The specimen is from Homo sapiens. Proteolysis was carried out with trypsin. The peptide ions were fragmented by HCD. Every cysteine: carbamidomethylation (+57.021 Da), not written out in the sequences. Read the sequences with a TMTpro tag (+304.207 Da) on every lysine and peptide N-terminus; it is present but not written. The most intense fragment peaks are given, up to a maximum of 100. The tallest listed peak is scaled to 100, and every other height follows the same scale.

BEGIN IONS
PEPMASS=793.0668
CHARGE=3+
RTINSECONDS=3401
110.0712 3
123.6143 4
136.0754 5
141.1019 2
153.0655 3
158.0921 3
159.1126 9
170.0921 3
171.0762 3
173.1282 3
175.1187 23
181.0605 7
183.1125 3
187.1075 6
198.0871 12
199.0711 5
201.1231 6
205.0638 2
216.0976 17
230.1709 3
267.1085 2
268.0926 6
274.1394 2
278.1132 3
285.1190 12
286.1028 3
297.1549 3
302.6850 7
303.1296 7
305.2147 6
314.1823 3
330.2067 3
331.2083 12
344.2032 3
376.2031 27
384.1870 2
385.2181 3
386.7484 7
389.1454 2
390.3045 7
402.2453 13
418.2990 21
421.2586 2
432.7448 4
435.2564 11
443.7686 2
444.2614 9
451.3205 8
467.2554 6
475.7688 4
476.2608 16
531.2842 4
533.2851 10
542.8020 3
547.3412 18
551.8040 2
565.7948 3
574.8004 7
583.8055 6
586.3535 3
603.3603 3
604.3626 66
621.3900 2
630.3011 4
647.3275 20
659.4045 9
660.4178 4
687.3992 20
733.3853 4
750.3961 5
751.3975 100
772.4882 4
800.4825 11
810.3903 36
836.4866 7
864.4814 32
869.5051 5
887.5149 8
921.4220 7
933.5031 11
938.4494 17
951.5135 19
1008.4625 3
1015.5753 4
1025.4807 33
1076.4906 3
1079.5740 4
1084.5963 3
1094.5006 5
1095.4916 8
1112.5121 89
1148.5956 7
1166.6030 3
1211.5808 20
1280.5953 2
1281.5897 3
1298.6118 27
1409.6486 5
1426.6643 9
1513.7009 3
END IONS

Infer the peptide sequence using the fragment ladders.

The precursor, m/z 793.0668 with charge state 3+, has neutral mass 2376.179 Da.

y series, read from the C-terminus, starting from water plus a proton (19.018):
y1 175.1187: +156.1009 = R
y ion 331.2083: +156.0896 = a gap that could be R, or G + V
y ion 402.2453: +71.0370 = A
y ion 533.2851: +131.0398 = M
y ion 647.3275: +114.0424 = N
y ion 810.3903: +163.0628 = Y
y ion 938.4494: +128.0591 = Q
y ion 1025.4807: +87.0313 = S
y ion 1112.5121: +87.0314 = S
y ion 1211.5808: +99.0687 = V
y ion 1298.6118: +87.0310 = S
y ion 1426.6643: +128.0525 = Q
y ion 1513.7009: +87.0366 = S
From the last y ion to the whole peptide (MH+): 863.48 = an open gap

b series, N-terminal residue first, counted from a proton (1.007):
b1 418.2990: +417.2917 = L/I with the terminal +304.21
b2 547.3412: +129.0422 = E
b3 604.3626: +57.0214 = G
b4 751.3975: +147.0349 = M(+15.99)
b5 864.4814: +113.0839 = L/I
b6 951.5135: +87.0321 = S
b7 1079.5740: +128.0605 = Q
b8 1166.6030: +87.0290 = S

These steps get as far as LEGM[Oxidation]LSQSVSSQYNMA(156.0896 Da)R, leaving the gaps open. I and L are not distinguished.

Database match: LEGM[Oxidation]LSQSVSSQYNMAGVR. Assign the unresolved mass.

The gap of 156.0896 is GV, calculated 156.090.
Whole peptide: calculated 2376.174 Da, measured 2376.179.

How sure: 99%
Identified fragments: 136.0754 -> imm(Y); 158.0921 -> y1-NH3; 159.1126 -> internal-SV-CO; 173.1282 -> internal-LS-CO; 175.1187 -> y1; 183.1125 -> internal-LS-H2O; 187.1075 -> internal-SV; 198.0871 -> internal-SQ-H2O; 201.1231 -> internal-LS; 205.0638 -> internal-GM[Oxidation]; 216.0976 -> internal-SQ; 274.1394 -> internal-SVS; 278.1132 -> internal-YN; 285.1190 -> internal-SQS-H2O; 303.1296 -> internal-SQS; 305.2147 -> cleaved tag; 314.1823 -> y3-NH3; 331.2083 -> y3; 385.2181 -> y4-NH3; 390.3045 -> a1; 402.2453 -> y4; 418.2990 -> b1; 533.2851 -> y5; 547.3412 -> b2; 586.3535 -> b3-H2O; 604.3626 -> b3; 630.3011 -> y6-NH3; 647.3275 -> y6; 687.3992 -> b4-CH4SO; 733.3853 -> b4-H2O; 751.3975 -> b4; 800.4825 -> b5-CH4SO; 810.3903 -> y7; 836.4866 -> a5; 864.4814 -> b5; 887.5149 -> b6-CH4SO; 921.4220 -> y8-NH3; 933.5031 -> b6-H2O; 938.4494 -> y8; 951.5135 -> b6; 1008.4625 -> y9-NH3; 1015.5753 -> b7-CH4SO; 1025.4807 -> y9; 1079.5740 -> b7; 1094.5006 -> y10-H2O; 1095.4916 -> y10-NH3; 1112.5121 -> y10; 1148.5956 -> b8-H2O; 1166.6030 -> b8; 1211.5808 -> y11; 1280.5953 -> y12-H2O; 1281.5897 -> y12-NH3; 1298.6118 -> y12; 1409.6486 -> y13-NH3; 1426.6643 -> y13; 1513.7009 -> y14